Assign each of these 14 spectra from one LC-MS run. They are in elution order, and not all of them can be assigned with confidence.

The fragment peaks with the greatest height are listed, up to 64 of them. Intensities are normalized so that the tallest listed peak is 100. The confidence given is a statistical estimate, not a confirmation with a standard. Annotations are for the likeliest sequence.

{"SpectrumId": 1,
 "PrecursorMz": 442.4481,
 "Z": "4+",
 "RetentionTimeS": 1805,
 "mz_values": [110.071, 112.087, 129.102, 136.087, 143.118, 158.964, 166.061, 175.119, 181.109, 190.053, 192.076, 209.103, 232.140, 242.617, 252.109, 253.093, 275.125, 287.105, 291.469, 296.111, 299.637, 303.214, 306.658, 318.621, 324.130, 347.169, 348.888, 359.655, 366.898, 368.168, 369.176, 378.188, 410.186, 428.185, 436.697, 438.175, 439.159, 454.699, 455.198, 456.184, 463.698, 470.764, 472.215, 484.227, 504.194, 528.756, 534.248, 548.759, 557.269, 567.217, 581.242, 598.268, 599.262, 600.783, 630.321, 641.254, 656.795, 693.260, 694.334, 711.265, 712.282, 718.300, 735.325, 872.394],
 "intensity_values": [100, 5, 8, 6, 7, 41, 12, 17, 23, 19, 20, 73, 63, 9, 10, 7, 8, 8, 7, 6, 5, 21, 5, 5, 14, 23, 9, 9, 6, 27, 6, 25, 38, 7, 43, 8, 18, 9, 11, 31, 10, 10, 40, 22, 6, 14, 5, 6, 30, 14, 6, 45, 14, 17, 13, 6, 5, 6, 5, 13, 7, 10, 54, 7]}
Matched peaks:
ion	m/z
y1 +R	175.12
y2 +G	232.14
y3 +D	347.17
y4 +H	484.23
y4(2+)	242.62
y5 +N	598.27
y5(2+)	299.64
y6 +H	735.33
y6(2+)	368.17
y7 +H	872.39
y7(2+)	436.70
y7(3+)	291.47
y8(2+) +A	472.22
y9(2+) +L	528.76
y10(2+) +G	557.27
y11(2+) +S	600.78
b2 +AH	209.10
b3 +D	324.13
b4 +N[Deamidated]	439.16
b5 +Q	567.22
b7 +SG	711.27
y5-17	581.24
y6-17	718.30
y6-17(2+)	359.66
y7-17(2+)	428.19
y8-17(2+)	463.70
y10-17(2+)	548.76
b6-18(2+)	318.62
b7-18	693.26
a2	181.11
internal HN	252.11
internal HD	253.09
internal HH	275.13
internal HNHD	504.19
H immonium	110.07
R-17 immonium	112.09
Proposed peptide: AHDN[Deamidated]QSGLAHHNHDGR 75%; or AHDNQ[Deamidated]SGLAHHNHDGR 25%
Same sequence; the site is what is uncertain.

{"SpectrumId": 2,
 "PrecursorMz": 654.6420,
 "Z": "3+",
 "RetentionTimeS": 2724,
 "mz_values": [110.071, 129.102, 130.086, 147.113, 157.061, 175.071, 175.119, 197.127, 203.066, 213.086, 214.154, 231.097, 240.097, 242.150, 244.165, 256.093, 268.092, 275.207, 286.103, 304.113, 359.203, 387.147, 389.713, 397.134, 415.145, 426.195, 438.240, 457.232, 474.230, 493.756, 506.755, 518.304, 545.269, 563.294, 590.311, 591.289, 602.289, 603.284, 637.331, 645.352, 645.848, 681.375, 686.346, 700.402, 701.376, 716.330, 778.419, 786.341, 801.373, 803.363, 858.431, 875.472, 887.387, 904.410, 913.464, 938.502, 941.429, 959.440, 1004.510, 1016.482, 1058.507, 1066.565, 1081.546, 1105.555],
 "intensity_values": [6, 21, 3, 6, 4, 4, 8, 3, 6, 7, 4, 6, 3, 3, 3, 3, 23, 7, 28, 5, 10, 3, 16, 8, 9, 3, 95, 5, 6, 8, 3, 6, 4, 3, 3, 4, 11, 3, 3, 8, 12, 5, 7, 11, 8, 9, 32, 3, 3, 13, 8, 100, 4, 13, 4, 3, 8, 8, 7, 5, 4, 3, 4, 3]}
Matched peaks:
ion	m/z
y1 +R	175.12
y3 +SP	359.20
y4 +D	474.23
y5 +A	545.27
y6 +G	602.29
y7 +N	716.33
y8 +S	803.36
y9 +T	904.41
b7	686.35
b8 +N[Deamidated]	801.37
b10 +GT	959.44
b11 +V	1058.51
y8-17	786.34
y9-17	887.39
b10-18	941.43
Proposed peptide: KGTENGVN[Deamidated]GTVTSNGADSPR 95%
Molecular formula: C77H128N26O34 | Bonds covered: 11 of 19

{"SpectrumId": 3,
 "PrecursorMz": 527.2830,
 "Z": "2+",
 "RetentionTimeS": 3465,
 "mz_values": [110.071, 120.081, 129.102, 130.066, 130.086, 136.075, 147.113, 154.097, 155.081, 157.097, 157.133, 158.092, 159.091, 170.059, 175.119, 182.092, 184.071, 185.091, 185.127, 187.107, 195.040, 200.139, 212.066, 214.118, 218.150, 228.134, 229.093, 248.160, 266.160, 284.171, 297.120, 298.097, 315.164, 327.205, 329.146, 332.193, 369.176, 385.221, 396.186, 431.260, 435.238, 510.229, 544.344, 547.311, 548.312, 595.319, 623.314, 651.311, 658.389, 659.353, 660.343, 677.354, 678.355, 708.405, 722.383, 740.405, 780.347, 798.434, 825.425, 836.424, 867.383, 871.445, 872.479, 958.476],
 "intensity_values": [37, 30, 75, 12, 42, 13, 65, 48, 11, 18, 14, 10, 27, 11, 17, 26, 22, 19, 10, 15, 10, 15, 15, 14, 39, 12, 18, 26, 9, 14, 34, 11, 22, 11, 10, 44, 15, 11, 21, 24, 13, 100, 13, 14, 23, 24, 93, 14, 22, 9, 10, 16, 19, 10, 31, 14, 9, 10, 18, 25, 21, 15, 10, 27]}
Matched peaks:
ion	m/z
y1 +K	147.11
y2 +A	218.15
y3 +N	332.19
y4 +V	431.26
y5 +L	544.34
y6 +N	658.39
b3 +QAD[Dehydrated]	297.12
b4 +V	396.19
b5 +N	510.23
b6 +L	623.31
b7 +V	722.38
b8 +N	836.42
y1-18	129.10
y1-17	130.09
y2-18	200.14
y3-17	315.16
b2-18	182.09
a6	595.32
internal VN	214.12
internal NL	228.13
Proposed peptide: QAD[Dehydrated]VNLVNAK 45%

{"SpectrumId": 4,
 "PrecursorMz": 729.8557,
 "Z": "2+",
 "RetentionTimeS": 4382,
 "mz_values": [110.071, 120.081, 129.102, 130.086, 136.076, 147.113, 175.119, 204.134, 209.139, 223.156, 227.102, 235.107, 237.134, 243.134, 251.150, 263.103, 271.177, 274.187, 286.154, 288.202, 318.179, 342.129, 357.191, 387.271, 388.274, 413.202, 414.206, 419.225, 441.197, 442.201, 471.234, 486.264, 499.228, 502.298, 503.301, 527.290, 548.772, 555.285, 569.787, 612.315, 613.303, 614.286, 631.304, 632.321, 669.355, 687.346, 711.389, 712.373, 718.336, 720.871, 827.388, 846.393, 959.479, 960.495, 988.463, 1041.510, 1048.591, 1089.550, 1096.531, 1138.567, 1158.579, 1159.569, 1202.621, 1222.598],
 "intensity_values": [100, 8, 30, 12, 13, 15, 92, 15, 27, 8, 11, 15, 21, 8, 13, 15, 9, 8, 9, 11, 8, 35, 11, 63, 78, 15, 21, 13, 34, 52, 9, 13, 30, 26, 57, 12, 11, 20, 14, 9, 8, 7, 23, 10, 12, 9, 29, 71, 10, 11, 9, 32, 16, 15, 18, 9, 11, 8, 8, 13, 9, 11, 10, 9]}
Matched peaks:
ion	m/z
y1 +K	147.11
y2 +G	204.13
y3 +N	318.18
y4 +T	419.23
y6 +PD	631.30
y7 +S	718.34
y9 +GA	846.39
y10 +L	959.48
y11 +H	1096.53
y11(2+)	548.77
b2 +DF	263.10
b4 +VH	499.23
b5 +L	612.32
b8(2+) +GAS	414.21
y1-18	129.10
y1-17	130.09
y10-18(2+)	471.23
a2	235.11
H immonium	110.07
F immonium	120.08
Proposed peptide: DFVHLGASPDTNGK picked at isotope +1 99%
Molecular formula: C63H96N18O22 | Bonds covered: 10 of 13

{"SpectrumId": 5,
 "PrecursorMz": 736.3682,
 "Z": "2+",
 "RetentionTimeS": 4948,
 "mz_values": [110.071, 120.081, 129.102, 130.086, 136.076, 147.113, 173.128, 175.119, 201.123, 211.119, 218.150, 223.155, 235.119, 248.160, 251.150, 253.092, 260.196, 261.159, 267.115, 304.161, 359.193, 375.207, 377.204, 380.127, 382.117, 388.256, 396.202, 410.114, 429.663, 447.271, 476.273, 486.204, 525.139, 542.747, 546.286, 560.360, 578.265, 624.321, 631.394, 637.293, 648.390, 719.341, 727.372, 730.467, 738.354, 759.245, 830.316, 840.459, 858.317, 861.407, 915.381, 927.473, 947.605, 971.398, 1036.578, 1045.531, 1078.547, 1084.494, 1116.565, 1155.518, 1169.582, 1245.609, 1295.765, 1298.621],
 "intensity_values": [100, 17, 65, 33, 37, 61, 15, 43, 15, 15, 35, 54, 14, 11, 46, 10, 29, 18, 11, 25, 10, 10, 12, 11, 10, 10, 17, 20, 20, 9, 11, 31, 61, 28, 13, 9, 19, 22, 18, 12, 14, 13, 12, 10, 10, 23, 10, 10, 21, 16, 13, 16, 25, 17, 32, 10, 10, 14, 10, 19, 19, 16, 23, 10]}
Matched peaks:
ion	m/z
y1 +K	147.11
y2 +A	218.15
y4 +AV	388.26
y9	947.61
b3 +C[Pyro-carbamidomethyl]EH	410.11
b4 +D	525.14
b6 +PH	759.25
b6(2+)	380.13
b7 +V	858.32
b7(2+)	429.66
b8 +L	971.40
b8(2+)	486.20
b9 +L	1084.49
b9(2+)	542.75
b10 +A	1155.52
b10(2+)	578.27
y1-18	129.10
y1-17	130.09
y2-17	201.12
a3	382.12
p-18(2+)	727.37
internal PH	235.12
internal HD	253.09
internal PHVL	447.27
internal PHVLLA	631.39
H immonium	110.07
Proposed peptide: C[Pyro-carbamidomethyl]EHDPHVLLAVAK 70%

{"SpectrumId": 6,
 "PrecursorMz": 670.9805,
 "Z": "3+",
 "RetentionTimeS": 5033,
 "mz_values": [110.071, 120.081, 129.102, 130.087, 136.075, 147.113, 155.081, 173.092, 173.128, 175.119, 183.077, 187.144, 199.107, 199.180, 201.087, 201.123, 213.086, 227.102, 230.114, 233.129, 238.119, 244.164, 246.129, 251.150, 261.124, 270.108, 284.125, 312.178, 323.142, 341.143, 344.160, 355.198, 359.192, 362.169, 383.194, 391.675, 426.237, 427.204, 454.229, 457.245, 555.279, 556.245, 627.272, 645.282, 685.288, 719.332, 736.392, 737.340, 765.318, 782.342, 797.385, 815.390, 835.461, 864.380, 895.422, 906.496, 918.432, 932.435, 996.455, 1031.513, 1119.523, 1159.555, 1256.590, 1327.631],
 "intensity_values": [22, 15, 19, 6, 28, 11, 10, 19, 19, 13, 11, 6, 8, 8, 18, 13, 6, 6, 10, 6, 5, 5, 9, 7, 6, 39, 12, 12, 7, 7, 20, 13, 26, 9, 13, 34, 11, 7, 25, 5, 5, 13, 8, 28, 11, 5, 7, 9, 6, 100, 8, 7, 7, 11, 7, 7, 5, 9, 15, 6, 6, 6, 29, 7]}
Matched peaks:
ion	m/z
y2 +RH	312.18
y3 +D	427.20
y4 +E	556.25
y5 +E	685.29
y6 +P	782.34
y6(2+)	391.68
y7 +I	895.42
y10 +PYT	1256.59
y11 +A	1327.63
b2 +EA	201.09
y6-17	765.32
y17-18(2+)	932.44
b2-18	183.08
b3-18	284.13
b8-18	737.34
a2	173.09
internal PG	155.08
internal TP	199.11
internal PE	227.10
internal PY-28	233.13
internal PY	261.12
internal PGD	270.11
internal PYT-18	344.16
internal PYT	362.17
internal PGDI	383.19
internal PGDIA	454.23
internal PEEDR	627.27
H immonium	110.07
Y immonium	136.08
Proposed peptide: EATPGDIAPYTIPEEDRH 99%
Molecular formula: C87H131N23O32 | Bonds covered: 9 of 17 | Cleavage: one end was not made by the enzyme

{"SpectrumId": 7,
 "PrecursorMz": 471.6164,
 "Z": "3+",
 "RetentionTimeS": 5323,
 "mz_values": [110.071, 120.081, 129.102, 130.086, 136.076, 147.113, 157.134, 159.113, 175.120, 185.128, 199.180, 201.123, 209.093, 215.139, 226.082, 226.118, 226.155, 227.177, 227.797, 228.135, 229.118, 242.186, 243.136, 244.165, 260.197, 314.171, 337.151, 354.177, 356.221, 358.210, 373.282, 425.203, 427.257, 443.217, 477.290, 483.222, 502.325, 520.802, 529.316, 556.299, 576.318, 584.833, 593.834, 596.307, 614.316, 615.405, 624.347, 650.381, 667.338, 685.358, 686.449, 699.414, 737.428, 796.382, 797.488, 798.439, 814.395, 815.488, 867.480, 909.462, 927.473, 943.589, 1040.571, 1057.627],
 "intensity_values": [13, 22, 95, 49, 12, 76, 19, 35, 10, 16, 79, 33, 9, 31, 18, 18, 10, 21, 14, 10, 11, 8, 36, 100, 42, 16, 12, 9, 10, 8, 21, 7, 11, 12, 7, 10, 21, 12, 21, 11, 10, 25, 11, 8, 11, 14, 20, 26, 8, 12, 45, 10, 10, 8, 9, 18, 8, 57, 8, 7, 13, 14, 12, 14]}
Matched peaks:
ion	m/z
y1 +K	147.11
y2 +L	260.20
y3 +L	373.28
y4 +E	502.33
y5 +L	615.41
y6 +A	686.45
y7 +E	815.49
y8 +K	943.59
y9 +N	1057.63
y9(2+)	529.32
y10(2+) +E	593.83
y11(2+) +L	650.38
b2 +IL	227.18
b3 +E	356.22
b7	798.44
b9 +LE	1040.57
y1-18	129.10
y1-17	130.09
y2-18	242.19
y7-18	797.49
y9-17(2+)	520.80
y10-18(2+)	584.83
a2	199.18
internal AL-28	157.13
internal AL	185.13
internal LE-28	215.14
internal LE	243.14
internal EAL	314.17
internal ALEL	427.26
internal EALE	443.22
Proposed peptide: ILENKEALELLK 99%
Molecular formula: C64H113N15O20 | Bonds covered: 11 of 11 | Cleavage: one end was not made by the enzyme

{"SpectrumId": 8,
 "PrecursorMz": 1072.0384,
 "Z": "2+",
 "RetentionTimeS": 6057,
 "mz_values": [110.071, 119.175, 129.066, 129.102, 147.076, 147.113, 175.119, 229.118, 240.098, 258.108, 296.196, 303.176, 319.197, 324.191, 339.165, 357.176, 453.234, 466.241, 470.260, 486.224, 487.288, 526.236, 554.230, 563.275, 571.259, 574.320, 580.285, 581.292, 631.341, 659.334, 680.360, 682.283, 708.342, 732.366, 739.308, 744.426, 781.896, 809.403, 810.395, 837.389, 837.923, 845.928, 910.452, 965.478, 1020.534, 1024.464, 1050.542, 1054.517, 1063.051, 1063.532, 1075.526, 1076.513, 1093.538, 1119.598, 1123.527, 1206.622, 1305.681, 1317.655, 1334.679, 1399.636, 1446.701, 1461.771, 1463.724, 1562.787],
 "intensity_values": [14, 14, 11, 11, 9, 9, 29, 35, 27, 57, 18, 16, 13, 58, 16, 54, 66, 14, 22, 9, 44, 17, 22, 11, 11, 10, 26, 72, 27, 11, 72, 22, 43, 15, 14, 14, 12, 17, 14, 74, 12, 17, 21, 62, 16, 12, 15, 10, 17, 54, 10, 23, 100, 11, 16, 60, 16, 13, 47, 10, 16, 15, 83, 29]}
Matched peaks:
ion	m/z
y1 +R	175.12
y2 +Q	303.18
y3 +Y	466.24
y4 +N	580.29
y5 +Q	708.34
y6 +E	837.39
y7 +K	965.48
y8 +Q	1093.54
y9 +I	1206.62
y10 +Q	1334.68
y11 +E	1463.72
y11(2+)	732.37
y12 +V	1562.79
y12(2+)	781.90
y13(2+) +Q	845.93
y14(2+) +E	910.45
b3 +Q[Ammonia-loss]LV	324.19
b4 +E	453.23
b5 +Q	581.29
b6 +V	680.36
b7 +E	809.40
b9 +QI	1050.54
y8-18	1075.53
y8-17	1076.51
y10-17	1317.66
y10-17(2+)	659.33
y11-17	1446.70
a3	296.20
p-17(2+)	1063.53
internal VE	229.12
internal EQ-18	240.10
internal EQ	258.11
internal VEQ-18	339.17
internal VEQ	357.18
internal LVEQ	470.26
Proposed peptide: Q[Ammonia-loss]LVEQVEQIQKEQNYQR 65%

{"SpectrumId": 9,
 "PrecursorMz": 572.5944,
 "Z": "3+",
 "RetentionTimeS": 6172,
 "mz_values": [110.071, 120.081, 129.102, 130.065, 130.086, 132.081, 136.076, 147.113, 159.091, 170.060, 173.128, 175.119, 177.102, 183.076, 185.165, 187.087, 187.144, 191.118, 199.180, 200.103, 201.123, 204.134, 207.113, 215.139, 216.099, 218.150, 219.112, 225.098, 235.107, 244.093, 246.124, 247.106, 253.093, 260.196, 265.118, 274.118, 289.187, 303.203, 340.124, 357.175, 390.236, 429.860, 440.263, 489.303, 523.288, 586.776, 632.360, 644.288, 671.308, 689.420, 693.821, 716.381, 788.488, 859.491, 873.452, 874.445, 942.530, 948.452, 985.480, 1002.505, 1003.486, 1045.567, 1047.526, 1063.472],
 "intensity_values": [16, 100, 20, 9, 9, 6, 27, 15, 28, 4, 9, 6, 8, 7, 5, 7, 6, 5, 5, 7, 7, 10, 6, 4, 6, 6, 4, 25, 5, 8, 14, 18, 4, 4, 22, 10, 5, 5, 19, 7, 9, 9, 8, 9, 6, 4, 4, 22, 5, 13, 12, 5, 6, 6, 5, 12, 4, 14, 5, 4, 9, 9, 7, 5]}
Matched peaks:
ion	m/z
y1 +K	147.11
y2 +G	204.13
y3 +V	303.20
y4 +H	440.26
y6 +FQ[Deamidated]	716.38
y8 +GT	874.45
y9 +E	1003.49
y1-18	129.10
y1-17	130.09
y9-18	985.48
y10-17(2+)	586.78
a2	265.12
internal FS-28	207.11
internal FS	235.11
internal SW-28	246.12
internal SW	274.12
H immonium	110.07
F immonium	120.08
Y immonium	136.08
W immonium	159.09
Proposed peptide: EYFSWEGTFQ[Deamidated]HVGK 95%
Molecular formula: C81H106N18O24 | Bonds covered: 7 of 13

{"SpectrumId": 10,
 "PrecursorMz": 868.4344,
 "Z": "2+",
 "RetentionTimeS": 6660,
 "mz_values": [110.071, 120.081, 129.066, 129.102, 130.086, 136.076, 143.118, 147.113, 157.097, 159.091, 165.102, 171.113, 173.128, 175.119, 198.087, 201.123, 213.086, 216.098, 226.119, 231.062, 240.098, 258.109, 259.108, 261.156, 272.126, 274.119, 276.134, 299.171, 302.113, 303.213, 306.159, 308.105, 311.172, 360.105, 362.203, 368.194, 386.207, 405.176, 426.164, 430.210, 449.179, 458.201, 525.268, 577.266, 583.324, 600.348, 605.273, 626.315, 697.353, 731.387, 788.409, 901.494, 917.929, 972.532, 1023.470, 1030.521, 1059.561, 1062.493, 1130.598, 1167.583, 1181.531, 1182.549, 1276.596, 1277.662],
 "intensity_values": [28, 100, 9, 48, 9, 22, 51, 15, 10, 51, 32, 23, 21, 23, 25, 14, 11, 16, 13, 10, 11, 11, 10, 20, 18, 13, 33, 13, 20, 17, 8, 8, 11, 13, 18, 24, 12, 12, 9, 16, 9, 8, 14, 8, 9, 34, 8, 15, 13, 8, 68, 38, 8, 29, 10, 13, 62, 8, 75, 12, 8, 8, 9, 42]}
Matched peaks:
ion	m/z
y1 +R	175.12
y2 +K	303.21
y5 +PAE	600.35
y6 +M	731.39
y7 +G	788.41
y8 +I	901.49
y9 +A	972.53
y10 +S	1059.56
y11 +A	1130.60
y12 +F	1277.66
b2 +GV	157.10
b3 +D	272.13
b4 +W	458.20
b5 +F	605.27
y5-17	583.32
a2	129.10
a4	430.21
internal IG-28	143.12
internal IG	171.11
internal DW-28	274.12
internal DW	302.11
internal DWF	449.18
F immonium	120.08
W immonium	159.09
Proposed peptide: GVDWFASAIGMPAEKR picked at isotope +1 99%
Molecular formula: C78H119N21O22S | Bonds covered: 12 of 15

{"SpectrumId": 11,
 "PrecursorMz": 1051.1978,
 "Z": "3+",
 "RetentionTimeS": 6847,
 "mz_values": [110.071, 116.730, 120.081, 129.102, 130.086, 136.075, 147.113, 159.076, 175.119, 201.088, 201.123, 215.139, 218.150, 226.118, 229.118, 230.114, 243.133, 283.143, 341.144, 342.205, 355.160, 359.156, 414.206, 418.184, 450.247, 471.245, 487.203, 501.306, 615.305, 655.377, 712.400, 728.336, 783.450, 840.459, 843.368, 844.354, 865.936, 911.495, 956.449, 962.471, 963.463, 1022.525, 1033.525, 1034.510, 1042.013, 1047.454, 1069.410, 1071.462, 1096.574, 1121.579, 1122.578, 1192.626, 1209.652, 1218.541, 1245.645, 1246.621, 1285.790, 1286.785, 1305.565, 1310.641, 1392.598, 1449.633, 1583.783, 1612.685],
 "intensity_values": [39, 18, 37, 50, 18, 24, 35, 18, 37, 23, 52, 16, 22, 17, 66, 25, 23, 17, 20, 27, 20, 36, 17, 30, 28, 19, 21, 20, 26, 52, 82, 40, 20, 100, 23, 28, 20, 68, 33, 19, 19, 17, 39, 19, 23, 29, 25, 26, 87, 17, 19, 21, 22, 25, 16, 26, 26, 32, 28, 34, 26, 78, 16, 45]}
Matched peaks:
ion	m/z
y1 +K	147.11
y2 +A	218.15
y5 +PSV	501.31
y7 +PG	655.38
y8 +G	712.40
y10 +GA	840.46
y11 +A	911.50
y13 +GQ	1096.57
y14 +L	1209.65
b2 +DL	229.12
b3 +L	342.21
b4 +E	471.25
b7 +EDE	844.35
b13	1583.78
y1-18	129.10
y1-17	130.09
y12-17	1022.53
y14-17	1192.63
b16-18(2+)	962.47
a2	201.12
internal AGP	226.12
internal GAGP	283.14
internal QET-18	341.14
internal QET	359.16
internal LEED	487.20
Proposed peptide: DLLEEDELQEQKLQETLGQAGAGPGPSVAK picked at isotope +1 98%
Molecular formula: C134H220N36O51 | Bonds covered: 14 of 29

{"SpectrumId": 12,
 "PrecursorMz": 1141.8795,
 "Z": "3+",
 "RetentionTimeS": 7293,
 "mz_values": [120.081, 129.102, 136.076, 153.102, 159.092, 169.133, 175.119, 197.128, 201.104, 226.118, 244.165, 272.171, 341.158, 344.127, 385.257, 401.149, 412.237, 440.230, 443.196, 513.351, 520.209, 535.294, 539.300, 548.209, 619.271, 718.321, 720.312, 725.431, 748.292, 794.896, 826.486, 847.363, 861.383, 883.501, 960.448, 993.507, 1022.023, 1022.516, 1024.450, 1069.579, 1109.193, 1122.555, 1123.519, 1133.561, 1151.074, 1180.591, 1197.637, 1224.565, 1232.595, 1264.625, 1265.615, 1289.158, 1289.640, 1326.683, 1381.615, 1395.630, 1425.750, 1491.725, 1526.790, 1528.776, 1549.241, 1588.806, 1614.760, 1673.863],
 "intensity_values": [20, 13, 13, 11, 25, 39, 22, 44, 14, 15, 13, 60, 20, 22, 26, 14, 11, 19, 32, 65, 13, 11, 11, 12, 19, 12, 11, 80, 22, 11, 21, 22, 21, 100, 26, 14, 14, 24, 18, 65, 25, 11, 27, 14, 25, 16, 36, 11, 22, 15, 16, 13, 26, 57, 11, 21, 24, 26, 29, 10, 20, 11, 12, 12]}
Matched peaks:
ion	m/z
y1 +R	175.12
y2 +P	272.17
y3 +L	385.26
y4 +K	513.35
y6 +PD	725.43
y7 +T	826.49
y8 +G	883.50
y9 +W	1069.58
y9(2+)	535.29
y10 +Q	1197.64
y11 +E	1326.68
y12 +V	1425.75
y13 +T	1526.79
y14 +F	1673.86
y17(2+) +PQS	993.51
y18(2+) +G	1022.02
y20(2+) +SN	1122.56
y21(2+) +G	1151.07
y22(2+) +Y	1232.60
b2 +VP	197.13
b4 +MN[Deamidated]	443.20
b7 +GFA	718.32
b8 +E	847.36
b9 +L	960.45
b10 +Y	1123.52
b13 +GSN	1381.62
a2	169.13
internal PQ	226.12
internal PMN[Deamidated]	344.13
internal PMN[Deamidated]G	401.15
F immonium	120.08
Y immonium	136.08
W immonium	159.09
y18(2+) M+1	1022.52
Proposed peptide: VPMN[Deamidated]GFAELYGSNGPQSFTVEQWGTPDKLPR 95%
Molecular formula: C154H227N39O48S | Bonds covered: 22 of 30

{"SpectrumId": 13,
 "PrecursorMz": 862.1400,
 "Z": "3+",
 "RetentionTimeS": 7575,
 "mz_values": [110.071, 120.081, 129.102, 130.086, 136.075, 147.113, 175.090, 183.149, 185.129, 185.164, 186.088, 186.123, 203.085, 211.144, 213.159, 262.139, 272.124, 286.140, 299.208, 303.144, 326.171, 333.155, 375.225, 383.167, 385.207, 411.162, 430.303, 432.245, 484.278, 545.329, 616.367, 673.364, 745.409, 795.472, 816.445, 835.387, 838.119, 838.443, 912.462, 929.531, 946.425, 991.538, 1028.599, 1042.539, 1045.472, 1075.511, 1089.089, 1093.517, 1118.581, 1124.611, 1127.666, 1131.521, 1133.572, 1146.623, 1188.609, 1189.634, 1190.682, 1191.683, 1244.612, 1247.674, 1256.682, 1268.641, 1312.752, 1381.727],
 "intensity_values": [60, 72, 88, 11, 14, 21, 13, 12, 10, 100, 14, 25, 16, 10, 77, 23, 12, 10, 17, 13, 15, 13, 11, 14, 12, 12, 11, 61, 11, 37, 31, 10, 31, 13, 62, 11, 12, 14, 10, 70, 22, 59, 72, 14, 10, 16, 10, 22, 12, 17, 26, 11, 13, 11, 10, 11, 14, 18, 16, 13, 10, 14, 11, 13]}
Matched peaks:
ion	m/z
y1 +K	147.11
y2 +D	262.14
y3 +L	375.23
y4 +G	432.25
y5 +I	545.33
y6 +A	616.37
y7 +E	745.41
y8 +A	816.45
y9 +L	929.53
y10 +V	1028.60
y11 +V	1127.67
y13 +GQ	1312.75
b2 +LV	213.16
b11	1124.61
y1-18	129.10
y1-17	130.09
a2	185.16
internal PL-28	183.15
internal LA	185.13
internal GQ	186.09
internal GK	186.12
internal PL	211.14
internal AEA	272.12
internal GLD	286.14
internal LGK	299.21
internal FGQ	333.16
internal LAEA	385.21
F immonium	120.08
Proposed peptide: LVLGKPLGEGC[Carbamidomethyl]FGQVVLAEAIGLDK picked at isotope +1 80%; or LVLGKPLGEGC[Carbamidomethyl]FGQ[Deamidated]VVLAEAIGLDK 5%
The extra dalton could be deamidation or an isotope peak.

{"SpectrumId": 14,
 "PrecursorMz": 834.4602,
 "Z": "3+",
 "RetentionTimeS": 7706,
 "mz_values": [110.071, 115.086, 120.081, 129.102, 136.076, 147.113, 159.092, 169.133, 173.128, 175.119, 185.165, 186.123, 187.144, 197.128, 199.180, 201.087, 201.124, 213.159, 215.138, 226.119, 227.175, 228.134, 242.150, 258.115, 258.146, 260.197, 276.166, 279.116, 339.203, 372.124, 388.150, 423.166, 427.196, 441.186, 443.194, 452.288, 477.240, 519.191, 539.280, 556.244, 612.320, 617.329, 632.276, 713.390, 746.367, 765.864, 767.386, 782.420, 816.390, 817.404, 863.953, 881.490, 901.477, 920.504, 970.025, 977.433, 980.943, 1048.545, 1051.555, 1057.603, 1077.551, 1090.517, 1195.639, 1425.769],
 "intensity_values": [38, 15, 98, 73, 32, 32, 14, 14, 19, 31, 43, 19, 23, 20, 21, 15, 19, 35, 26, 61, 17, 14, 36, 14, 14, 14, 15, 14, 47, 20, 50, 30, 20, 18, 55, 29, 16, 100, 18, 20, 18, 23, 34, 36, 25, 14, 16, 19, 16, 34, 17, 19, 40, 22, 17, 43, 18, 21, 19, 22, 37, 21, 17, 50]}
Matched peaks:
ion	m/z
y1 +K	147.11
y4 +AMQ	477.24
y8	901.48
y9 +F	1048.55
b2 +VI	213.16
b5 +FHD	612.32
b7 +VA	782.42
b8 +V	881.49
y1-18	129.10
y2-17	258.15
a2	185.17
H immonium	110.07
F immonium	120.08
Proposed peptide: VIFHDVAVLTDKLFPVVEAMQK picked at isotope +2 90%
Molecular formula: C117H187N27O31S | Bonds covered: 8 of 21

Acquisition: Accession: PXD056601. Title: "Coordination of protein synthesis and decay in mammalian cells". organism=Mus musculus. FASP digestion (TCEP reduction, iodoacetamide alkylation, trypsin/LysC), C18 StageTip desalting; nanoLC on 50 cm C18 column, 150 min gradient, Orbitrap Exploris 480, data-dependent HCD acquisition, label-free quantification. Proteins were proteolysed with trypsin. Setup: Orbitrap Exploris 480, HCD.